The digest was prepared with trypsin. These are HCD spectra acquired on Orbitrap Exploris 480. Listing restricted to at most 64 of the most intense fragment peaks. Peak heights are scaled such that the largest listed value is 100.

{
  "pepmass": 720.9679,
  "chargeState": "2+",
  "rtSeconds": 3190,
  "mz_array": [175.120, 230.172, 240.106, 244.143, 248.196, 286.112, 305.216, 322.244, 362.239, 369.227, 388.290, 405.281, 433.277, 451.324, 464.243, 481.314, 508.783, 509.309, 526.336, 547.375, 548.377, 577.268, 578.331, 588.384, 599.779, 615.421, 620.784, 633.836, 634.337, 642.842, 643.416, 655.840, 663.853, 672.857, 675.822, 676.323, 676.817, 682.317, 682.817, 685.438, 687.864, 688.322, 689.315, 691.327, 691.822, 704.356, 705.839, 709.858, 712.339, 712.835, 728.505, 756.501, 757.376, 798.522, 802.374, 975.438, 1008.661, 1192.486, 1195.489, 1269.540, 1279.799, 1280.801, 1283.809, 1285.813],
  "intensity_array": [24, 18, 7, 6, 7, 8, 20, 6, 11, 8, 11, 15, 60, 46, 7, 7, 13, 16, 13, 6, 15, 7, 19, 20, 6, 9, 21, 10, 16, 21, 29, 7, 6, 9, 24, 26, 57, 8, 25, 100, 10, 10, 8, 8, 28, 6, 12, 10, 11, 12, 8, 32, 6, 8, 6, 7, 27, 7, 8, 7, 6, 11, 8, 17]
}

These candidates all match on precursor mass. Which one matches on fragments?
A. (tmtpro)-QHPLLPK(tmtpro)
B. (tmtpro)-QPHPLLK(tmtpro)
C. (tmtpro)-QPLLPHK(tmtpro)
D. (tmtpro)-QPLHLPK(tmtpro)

Choose C, (tmtpro)-QPLLPHK(tmtpro).

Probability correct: 98%
Peaks accounted for:
cleaved tag 305.216
a1 405.281
b1 433.277
y1 451.324
y2 588.384
a3 615.421
b3 643.416
y3 685.438
a4 728.505
b4 756.501
y4 798.522
y6 1008.661